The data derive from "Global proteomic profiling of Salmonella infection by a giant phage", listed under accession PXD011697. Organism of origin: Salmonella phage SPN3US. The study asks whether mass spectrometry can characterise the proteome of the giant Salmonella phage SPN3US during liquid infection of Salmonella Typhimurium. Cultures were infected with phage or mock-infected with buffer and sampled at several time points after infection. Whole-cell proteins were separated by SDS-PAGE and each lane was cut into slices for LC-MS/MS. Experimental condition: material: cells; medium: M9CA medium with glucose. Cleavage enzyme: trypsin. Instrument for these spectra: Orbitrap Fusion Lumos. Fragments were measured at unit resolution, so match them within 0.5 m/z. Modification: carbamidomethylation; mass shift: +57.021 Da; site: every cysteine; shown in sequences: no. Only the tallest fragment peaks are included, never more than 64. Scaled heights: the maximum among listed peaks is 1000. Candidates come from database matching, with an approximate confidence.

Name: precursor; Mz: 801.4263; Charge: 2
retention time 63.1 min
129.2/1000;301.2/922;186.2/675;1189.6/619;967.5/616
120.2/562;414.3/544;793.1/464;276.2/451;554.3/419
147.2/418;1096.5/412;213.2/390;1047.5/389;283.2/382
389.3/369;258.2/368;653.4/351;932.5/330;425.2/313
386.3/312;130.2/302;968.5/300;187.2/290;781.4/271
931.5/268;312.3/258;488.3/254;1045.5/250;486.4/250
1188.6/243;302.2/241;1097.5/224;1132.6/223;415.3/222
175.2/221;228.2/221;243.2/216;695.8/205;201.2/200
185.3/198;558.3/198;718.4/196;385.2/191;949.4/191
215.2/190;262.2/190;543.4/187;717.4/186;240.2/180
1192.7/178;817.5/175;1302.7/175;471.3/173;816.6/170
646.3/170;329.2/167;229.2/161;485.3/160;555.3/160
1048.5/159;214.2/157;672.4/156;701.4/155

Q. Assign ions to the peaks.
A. y1 = 147.2; y2 = 276.2; y3 = 389.3; y4 = 488.3; y6 = 717.4; y7 = 816.6; y8 = 931.5; y11 = 1188.6; b2 = 186.2; b3 = 301.2; b4 = 414.3; b5 = 471.3; b6 = 558.3; y1-H2O = 129.2; y2-H2O = 258.2; b3-H2O = 283.2; b7-H2O = 653.4; a4 = 386.3

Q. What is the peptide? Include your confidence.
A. GKDLGSLDVNDVIEK, probability 99%

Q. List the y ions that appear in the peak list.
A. y1, y2, y3, y4, y6, y7, y8 and y11.

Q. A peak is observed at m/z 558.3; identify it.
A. That's b6 at m/z 558.3, in other words the first 6 residues (GKDLGS), charge 1+.

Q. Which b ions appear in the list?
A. b2, b3, b4, b5 and b6.

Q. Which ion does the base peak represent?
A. The signal at m/z 129.2 is annotated y1-H2O: the last residue (K), charge 1+ after loss of water.